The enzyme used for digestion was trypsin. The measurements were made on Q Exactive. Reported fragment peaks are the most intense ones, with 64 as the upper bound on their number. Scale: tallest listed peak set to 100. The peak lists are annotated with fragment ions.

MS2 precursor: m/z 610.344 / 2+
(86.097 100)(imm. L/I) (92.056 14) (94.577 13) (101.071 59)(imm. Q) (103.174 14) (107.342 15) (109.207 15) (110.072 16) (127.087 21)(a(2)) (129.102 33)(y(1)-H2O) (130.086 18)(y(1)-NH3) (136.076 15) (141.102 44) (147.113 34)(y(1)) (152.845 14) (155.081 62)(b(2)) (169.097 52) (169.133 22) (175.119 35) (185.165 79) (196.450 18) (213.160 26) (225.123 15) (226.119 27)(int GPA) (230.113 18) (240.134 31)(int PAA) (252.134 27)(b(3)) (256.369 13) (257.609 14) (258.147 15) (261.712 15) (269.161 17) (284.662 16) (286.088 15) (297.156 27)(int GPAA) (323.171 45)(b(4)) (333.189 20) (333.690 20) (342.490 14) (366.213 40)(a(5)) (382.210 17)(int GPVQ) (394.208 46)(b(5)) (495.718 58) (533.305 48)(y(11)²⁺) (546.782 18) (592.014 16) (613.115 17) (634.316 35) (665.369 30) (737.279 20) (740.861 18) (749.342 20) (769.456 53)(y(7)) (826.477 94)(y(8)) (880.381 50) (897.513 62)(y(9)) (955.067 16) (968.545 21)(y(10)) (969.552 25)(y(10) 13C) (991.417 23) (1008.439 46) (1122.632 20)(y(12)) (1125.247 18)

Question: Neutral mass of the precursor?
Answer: 1218.673 Da, where the mass equals 2 times (m/z − 1.00728).

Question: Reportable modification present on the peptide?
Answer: No modifications to list.

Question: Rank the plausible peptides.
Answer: PGPAAGPVQQGLK
ID confidence: 99%